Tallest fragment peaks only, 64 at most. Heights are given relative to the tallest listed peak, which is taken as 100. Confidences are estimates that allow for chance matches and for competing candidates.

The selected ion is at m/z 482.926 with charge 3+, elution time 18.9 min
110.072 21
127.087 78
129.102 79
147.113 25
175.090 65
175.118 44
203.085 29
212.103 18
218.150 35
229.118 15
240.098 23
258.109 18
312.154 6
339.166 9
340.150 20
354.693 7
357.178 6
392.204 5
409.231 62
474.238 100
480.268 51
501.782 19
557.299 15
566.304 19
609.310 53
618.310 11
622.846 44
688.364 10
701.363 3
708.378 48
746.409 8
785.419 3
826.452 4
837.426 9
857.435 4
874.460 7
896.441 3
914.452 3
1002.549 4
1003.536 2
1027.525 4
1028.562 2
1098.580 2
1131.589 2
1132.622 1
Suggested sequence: AMIEKQKEAAEAK [99%]
Modifications: none | Theoretical neutral mass: 1445.7548 Da | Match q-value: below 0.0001 | Protein match: MAP7 domain-containing protein 2 (Map7d2, A2AG50) | Position in protein: 548-560 | Neutral mass: 1445.756 Da | Residues the ladder does not order: E8-E11
Labelled peaks: 129.102 y(1)-H2O+; 175.090 a(2)+; 622.846 y(11)++; 218.150 y(2)+; 203.085 b(2)+; 147.113 y(1)+; 566.304 y(10)++; 501.782 y(9)++; 557.299 y(10)-H2O++; 618.310 y(6)+; 688.364 y(12)++; 746.409 y(7)+; 874.460 y(8)+; 1002.549 y(9)+; 857.435 y(8)-NH3+; 701.363 b(6)+; 1131.589 y(10)+
Probable second peptide in the scan: QEVEAPHR/2 at m/z 483.24, with 175.118 y(1)+; 258.109 b(2)+; 357.178 b(3)+; 409.231 y(3)+; 480.268 y(4)+; 609.310 y(5)+; 708.378 y(6)+; 837.426 y(7)+

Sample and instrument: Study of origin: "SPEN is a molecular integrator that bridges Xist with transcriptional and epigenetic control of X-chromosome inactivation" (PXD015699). Source organism: Mus musculus. Peptides were produced with trypsin as the protease. Spectra were acquired by HCD fragmentation; the instrument was Q Exactive HF-X.